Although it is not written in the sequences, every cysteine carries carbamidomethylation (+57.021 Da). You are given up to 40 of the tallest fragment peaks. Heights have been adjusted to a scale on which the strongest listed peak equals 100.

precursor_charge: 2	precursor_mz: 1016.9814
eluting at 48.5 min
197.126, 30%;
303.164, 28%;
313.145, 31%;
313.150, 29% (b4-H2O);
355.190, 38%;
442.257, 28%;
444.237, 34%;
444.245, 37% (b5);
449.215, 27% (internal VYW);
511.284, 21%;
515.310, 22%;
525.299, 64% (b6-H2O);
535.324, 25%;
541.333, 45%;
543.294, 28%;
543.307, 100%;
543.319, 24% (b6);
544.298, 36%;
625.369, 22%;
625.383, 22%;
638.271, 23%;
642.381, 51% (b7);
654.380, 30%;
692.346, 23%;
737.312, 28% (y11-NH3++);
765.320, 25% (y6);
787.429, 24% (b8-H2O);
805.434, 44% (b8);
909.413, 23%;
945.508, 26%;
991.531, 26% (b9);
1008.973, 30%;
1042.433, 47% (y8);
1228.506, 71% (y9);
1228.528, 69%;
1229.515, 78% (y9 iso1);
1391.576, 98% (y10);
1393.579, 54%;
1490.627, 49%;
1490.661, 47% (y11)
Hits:
- TAASIVVYWNYQNSTCR (high, 90%)
Modified residues: only the fixed ones
Formula: C89H133N25O28S
Explained intensity: 46%
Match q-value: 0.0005
From protein: Protease 1 (P15636)
Taxon: Achromobacter lyticus
Order not fixed by the main ion series: T1-I5, N10-Y11, Q12-R17

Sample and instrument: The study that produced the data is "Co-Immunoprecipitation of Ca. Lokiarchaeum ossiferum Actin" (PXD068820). In terms of species, the sample is from Candidatus Lokiarchaeum ossiferum. Sample details: material: formaldehyde-crosslinked cell lysate; treatment: anti-Lokiactin antibody pull-down; extract: immunoprecipitation, on-bead digest. The protease here was trypsin. These spectra were measured on timsTOF HT.